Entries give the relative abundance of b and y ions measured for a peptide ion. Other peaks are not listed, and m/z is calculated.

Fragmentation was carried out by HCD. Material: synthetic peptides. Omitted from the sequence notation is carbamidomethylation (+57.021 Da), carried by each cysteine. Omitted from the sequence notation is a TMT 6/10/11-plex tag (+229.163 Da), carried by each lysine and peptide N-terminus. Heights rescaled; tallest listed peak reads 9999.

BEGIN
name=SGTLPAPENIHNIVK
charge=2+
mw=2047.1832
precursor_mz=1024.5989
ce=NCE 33
m/z	INTENSITY	assignment
317.202	1200	b1
374.224	600	b2
376.276	4899	y1
475.271	6801	b3
475.344	3100	y2
588.355	9999	b4
646.880	1300	y9 2+
673.867	1000	b11 2+
682.398	100	y10 2+
685.408	1100	b5
702.471	3401	y4
756.445	4499	b6
787.430	1200	b13 2+
836.965	400	b14 2+
837.991	200	y13 2+
839.530	3501	y5
866.501	300	y14 2+
952.614	700	y6
982.541	700	b8
1066.657	700	y7
1096.584	1400	b9
1209.668	1300	b10
1292.752	3000	y9
1346.727	700	b11
1363.790	600	y10
1460.842	4799	y11
1672.922	200	b14
1674.974	200	y13
END

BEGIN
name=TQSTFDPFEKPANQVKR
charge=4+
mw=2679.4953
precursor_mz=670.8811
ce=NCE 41
m/z	INTENSITY	assignment
175.119	2300	y1
316.226	200	y3 2+
331.218	2099	b1
380.256	200	y4 2+
437.277	100	y5 2+
459.276	2400	b2
466.970	1100	y8 3+
472.796	100	y6 2+
509.984	300	y9 3+
521.322	2099	y7 2+
532.377	300	y2
546.308	2099	b3
559.007	400	y10 3+
591.358	9999	y11 3+
631.445	200	y3
647.356	2500	b4
699.951	900	y8 2+
764.472	700	y9 2+
794.425	900	b5
820.440	400	b10 2+
836.135	100	b16 3+
838.006	600	y10 2+
873.547	300	y5
886.533	2600	y11 2+
909.452	7402	b6
944.046	200	y12 2+
944.584	400	y6
1041.637	2800	y7
1153.573	100	b8
1282.615	200	b9
END

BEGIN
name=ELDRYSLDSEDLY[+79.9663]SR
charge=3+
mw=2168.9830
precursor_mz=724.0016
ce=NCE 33
m/z	INTENSITY	assignment
175.119	1100	y1
262.151	300	y2
359.213	500	b1
372.216	1100	b4 2+
472.297	400	b2
497.264	400	b6 2+
505.181	500	y3
553.806	500	b7 2+
587.324	1500	b3
611.319	9999	b8 2+
618.265	3200	y4
654.835	500	b9 2+
719.357	1500	b10 2+
733.292	1200	y5
776.870	6000	b11 2+
792.341	1899	y12 2+
833.412	1500	b12 2+
862.334	300	y6
949.366	4099	y7
954.927	700	b13 2+
998.443	900	b14 2+
1064.393	700	y8
1177.477	200	y9
1264.509	200	y10
1427.573	200	y11
END